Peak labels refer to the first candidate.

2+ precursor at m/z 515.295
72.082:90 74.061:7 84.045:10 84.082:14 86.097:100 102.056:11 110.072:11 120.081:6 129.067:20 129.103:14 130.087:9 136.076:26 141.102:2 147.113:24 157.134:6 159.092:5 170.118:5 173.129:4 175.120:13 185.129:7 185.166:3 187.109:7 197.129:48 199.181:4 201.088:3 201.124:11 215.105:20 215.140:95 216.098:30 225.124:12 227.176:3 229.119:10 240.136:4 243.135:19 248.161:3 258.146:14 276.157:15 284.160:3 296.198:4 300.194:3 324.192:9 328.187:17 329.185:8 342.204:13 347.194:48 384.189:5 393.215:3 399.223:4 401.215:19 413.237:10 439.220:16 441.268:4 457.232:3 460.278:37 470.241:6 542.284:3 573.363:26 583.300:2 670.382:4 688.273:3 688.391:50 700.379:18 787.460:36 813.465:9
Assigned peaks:
y1	147.11
y2	276.16
y3	347.19
y4	460.28
y5	573.36
y6	688.39
y7	787.46
b2	243.14
b3	342.20
b4	457.23
y1-H2O	129.10
y1-NH3	130.09
y2-H2O	258.15
y3-H2O	329.19
y6-H2O	670.38
b2-H2O	225.12
b3-H2O	324.19
b4-H2O	439.22
a1	102.06
a2	215.14
internal IA-CO	157.13
internal IA	185.13
internal VD-CO	187.11
internal II-CO	199.18
internal AE	201.09
internal DI-CO	201.12
internal VD	215.11
internal II	227.18
internal DI	229.12
internal IVD	328.19
immonium V	72.08
immonium E-H2O	84.05
immonium K-NH3	84.08
immonium L/I	86.10
Best hit: EIVDIIAEK - confident, 99%
Formula: C46H80N10O16; Explained intensity: 73%

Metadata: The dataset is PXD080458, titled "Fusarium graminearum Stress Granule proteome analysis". Sample: Fusarium graminearum. The sample: extract: stress granule-enriched fraction. Proteolysis was carried out with trypsin. Measurements were performed with Q Exactive as the instrument.